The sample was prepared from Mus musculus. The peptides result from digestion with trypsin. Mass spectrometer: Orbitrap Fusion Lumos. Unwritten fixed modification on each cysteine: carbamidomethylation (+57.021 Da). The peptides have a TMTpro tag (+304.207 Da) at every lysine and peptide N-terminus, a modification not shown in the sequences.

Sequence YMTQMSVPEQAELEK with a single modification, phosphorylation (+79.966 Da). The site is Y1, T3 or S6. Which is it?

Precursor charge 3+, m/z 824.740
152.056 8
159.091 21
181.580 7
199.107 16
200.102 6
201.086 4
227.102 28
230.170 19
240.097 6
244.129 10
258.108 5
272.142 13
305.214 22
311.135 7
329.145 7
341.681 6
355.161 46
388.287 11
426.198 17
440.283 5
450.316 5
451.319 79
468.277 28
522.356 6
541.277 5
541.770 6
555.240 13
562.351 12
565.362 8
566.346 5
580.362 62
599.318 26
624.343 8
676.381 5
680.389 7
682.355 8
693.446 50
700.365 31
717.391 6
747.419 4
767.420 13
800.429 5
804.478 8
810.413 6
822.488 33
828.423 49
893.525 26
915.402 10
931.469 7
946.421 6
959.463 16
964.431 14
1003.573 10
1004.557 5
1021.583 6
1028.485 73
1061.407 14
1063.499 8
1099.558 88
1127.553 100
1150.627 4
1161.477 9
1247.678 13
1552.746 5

Localization to S6 is in line with b3 at 700.365, b4 at 828.423 and b5 at 959.463; localization to T3 is not. For b1 at 468.277, b3 at 700.365 and b4 at 828.423, S6 gives a match and placement on Y1 gives none. The peptide is YMTQMS[Phospho]VPEQAELEK; the site is S6.

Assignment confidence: high, 99%
Peak assignments: {"199.107": "internal-PE-CO", "200.102": "internal-QA", "201.086": "internal-AE", "227.102": "internal-PE", "240.097": "internal-EQ-H2O", "258.108": "internal-EQ", "305.214": "intact tag", "311.135": "internal-EQA-H2O", "329.145": "internal-EQA", "355.161": "internal-PEQ", "426.198": "internal-PEQA", "440.283": "a1", "451.319": "y1", "468.277": "b1", "555.240": "internal-PEQAE", "562.351": "y2-H2O", "580.362": "y2", "599.318": "b2", "624.343": "y8²⁺", "682.355": "b3-H2O", "693.446": "y3", "700.365": "b3", "800.429": "a4", "804.478": "y4-H2O", "810.413": "b4-H2O", "822.488": "y4", "828.423": "b4", "893.525": "y5", "931.469": "a5", "959.463": "b5", "1003.573": "y6-H2O", "1004.557": "y6-NH3", "1021.583": "y6", "1028.485": "b6-H3PO4", "1127.553": "b7-H3PO4", "1150.627": "y7", "1247.678": "y8", "1552.746": "b11-H3PO4"}